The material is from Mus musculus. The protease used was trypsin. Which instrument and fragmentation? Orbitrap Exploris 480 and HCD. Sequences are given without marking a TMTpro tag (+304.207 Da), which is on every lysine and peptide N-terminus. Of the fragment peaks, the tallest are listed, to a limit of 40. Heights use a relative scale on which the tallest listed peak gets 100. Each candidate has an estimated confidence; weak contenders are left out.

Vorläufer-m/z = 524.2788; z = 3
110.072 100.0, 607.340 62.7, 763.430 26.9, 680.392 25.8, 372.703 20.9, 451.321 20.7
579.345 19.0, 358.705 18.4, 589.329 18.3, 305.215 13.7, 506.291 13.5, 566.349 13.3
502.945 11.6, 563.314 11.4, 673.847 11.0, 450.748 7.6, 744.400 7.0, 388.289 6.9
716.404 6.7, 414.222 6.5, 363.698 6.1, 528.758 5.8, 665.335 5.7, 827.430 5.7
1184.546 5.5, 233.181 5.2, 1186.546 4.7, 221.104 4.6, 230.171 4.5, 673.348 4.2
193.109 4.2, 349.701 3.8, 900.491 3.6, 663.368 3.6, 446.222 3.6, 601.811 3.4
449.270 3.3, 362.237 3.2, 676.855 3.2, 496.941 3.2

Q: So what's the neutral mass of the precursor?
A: The neutral mass is 1569.815 Da, from (m/z − 1.00728) × 3.

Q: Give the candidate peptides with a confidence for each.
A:
#1 GSGTHM(+15.99)NDK (99%)

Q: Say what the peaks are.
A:
451.321: y1
566.349: y2
680.392: y3
827.430: y4
414.222: y4^2
362.237: b1
449.270: b2
506.291: b3
607.340: b4
744.400: b5
372.703: b5^2
446.222: b6^2
663.368: y3-17
763.430: y4-64
900.491: y5-64
589.329: b4-18
363.698: b5-18^2
579.345: a4
716.404: a5
502.945: p-64^3
110.072: imm H
305.215: cleaved tag